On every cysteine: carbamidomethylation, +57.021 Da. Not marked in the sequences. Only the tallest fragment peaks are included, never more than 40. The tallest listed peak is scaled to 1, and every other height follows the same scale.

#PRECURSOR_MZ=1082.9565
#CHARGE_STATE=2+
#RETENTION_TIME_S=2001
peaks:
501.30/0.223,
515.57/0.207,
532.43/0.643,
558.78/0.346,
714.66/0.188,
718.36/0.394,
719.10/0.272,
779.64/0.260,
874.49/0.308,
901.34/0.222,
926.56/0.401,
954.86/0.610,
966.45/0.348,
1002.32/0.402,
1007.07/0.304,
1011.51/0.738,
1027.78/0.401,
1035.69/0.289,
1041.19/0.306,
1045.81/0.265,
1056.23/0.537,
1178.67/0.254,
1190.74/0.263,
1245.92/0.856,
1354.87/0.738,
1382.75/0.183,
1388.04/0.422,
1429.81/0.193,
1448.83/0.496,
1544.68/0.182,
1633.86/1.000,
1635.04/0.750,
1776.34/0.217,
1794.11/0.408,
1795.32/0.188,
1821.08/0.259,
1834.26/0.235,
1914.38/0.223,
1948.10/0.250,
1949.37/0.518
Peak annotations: [(532.43, "y5"), (718.36, "y7 +AD"), (1035.69, "y10 +DSD"), (954.86, "y17²⁺"), (1245.92, "b11"), (1633.86, "b15"), (1794.11, "b16 +C"), (1948.10, "b18 +PG"), (515.57, "y5-NH3"), (1178.67, "y11-NH3"), (1045.81, "y19-H2O²⁺"), (1429.81, "b13-H2O"), (1635.04, "b15 isotope")]
Plausible peptides:
* GSLGPCLERCDSDADCPGAK [high]
Mods: only the fixed ones
Bonds covered: 7 of 19
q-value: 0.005
Protein: WAP four-disulfide core domain 2 (WFDC2, A0A8V0YTD7)
Organism: Gallus gallus
Neutral mass: 2163.898 Da
Stretches of unproven order: G1-L3, G4-C10, S12-D13, A14-D15, P17-G18, A19-K20

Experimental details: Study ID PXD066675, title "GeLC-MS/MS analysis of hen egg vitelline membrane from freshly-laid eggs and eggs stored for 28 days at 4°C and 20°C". The sample derives from Gallus gallus. Protein digestion was performed with trypsin. The mass spectrometer was LTQ Orbitrap Velos. Fragments were measured at unit resolution, so match them within 0.5 m/z.